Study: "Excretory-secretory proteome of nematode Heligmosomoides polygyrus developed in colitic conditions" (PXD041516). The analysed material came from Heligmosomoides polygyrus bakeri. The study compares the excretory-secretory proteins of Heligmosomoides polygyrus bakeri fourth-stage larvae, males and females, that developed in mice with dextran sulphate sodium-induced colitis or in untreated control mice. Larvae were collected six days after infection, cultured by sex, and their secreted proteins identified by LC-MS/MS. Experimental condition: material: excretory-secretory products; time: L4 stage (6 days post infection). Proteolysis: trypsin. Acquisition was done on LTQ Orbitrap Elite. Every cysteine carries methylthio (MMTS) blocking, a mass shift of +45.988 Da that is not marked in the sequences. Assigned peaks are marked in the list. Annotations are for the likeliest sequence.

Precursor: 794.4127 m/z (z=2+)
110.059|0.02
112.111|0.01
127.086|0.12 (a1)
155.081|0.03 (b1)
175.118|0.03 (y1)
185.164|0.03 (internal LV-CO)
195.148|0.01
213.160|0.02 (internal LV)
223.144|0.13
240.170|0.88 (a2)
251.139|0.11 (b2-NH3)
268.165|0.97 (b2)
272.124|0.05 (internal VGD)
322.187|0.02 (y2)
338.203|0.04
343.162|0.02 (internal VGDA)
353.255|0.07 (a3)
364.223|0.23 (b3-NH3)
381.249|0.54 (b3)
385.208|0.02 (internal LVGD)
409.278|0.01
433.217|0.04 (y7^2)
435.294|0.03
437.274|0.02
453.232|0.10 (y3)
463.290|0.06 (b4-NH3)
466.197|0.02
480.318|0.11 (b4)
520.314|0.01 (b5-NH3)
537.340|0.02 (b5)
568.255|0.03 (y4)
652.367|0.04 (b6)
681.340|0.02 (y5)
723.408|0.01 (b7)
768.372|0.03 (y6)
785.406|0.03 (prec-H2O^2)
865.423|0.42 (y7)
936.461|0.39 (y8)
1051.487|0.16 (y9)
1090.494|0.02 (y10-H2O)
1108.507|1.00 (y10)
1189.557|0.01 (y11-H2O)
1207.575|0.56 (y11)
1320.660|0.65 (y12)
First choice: [Delta:H(2)C(2)]-QILVGDAPSLDMFR - 0.65; else other - 0.35